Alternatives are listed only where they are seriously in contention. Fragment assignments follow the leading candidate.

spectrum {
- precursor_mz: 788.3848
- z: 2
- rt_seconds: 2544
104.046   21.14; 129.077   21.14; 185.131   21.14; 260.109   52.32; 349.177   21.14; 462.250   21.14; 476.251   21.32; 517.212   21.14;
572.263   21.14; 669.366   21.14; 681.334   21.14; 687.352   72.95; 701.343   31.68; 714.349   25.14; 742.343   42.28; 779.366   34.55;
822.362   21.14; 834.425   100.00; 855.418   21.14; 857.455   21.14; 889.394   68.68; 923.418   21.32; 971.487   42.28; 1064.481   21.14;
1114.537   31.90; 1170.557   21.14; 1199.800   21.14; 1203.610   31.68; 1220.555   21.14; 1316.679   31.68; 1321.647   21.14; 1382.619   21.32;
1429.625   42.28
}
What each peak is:
m/z 349.177: y3 +SDK
m/z 462.250: y4 +I
m/z 834.425: y8
m/z 971.487: y9 +H
m/z 1203.610: y11 +MT
m/z 1316.679: y12 +I
m/z 260.109: b2 +MQ
m/z 742.343: b6
m/z 889.394: b7 +F
m/z 1114.537: b10 +PGA
m/z 669.366: y7-H2O
m/z 714.349: y13-NH3++
m/z 779.366: prec-H2O++
m/z 185.131: internal-AI
Peptide call: MQIMTHFPGAISDK
Estimated probability: 90%
Modifications: none
Matched intensity: 53%
Backbone bonds with an ion: 7 of 13
From protein: D-beta-hydroxybutyrate dehydrogenase, mitochondrial (Bdh1, Q80XN0)
Neutral mass: 1574.755 Da
Order taken from the database: M1-Q2, M4-T5, P8-A10, S12-K14

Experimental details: organism=Mus musculus. Enzyme: trypsin. The mass spectrometer used for acquisition was TripleTOF 5600.